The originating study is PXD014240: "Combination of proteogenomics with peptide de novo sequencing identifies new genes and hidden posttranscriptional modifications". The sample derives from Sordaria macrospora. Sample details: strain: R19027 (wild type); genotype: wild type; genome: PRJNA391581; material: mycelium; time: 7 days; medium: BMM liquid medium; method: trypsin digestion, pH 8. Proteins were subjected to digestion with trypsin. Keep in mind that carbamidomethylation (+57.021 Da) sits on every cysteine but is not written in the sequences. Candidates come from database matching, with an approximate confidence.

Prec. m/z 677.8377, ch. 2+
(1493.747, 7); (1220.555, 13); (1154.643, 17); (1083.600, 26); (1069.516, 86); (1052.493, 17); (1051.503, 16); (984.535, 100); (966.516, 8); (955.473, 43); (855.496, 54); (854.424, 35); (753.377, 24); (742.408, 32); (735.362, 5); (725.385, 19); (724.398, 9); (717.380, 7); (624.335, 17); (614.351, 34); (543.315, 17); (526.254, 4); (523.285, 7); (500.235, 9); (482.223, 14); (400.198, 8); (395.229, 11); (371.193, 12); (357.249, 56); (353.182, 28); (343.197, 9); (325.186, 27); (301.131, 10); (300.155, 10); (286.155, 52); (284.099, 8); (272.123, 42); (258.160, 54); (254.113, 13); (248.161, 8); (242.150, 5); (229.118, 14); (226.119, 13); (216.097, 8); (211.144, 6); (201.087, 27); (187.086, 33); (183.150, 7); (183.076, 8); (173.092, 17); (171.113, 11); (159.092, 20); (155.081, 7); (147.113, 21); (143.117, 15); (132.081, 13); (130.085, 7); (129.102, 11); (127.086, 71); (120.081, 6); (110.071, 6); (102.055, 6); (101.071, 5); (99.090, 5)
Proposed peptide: VWNTTETQFTK, high, 99%
Elemental formula: C61H91N15O20
Calculated mass: 1353.6565 Da
Explained intensity: 35%
Bond coverage: 9 of 10
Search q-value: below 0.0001
Source protein: Ran guanine nucleotide release factor (SMACR_05916, A0A8S8ZTW3)
Residues: 87-97
Species: Sordaria macrospora
Peak assignments:
imm. Q	101.071
imm. E	102.055
imm. F	120.081
y1-H2O	129.102
y1-NH3	130.085
y1	147.113
imm. W	159.092
y2	248.161
a2	258.160
b2	286.155
y3	395.229
b3	400.198
y4	523.285
y9-H2O++	526.254
y5	624.335
y6-H2O	735.362
y6	753.377
y7	854.424
y8	955.473
y9-H2O	1051.503
y9-NH3	1052.493
y9	1069.516
Apparently also in the isolation window: EAAVEIQAGEPIK/2 at m/z 677.86, with b2 201.087, b3 272.123, y3 357.249, b4 371.193, b5 500.235, y5 543.315, y6 614.351, y7 742.408, y8 855.496, y9 984.535, y10 1083.600, y11 1154.643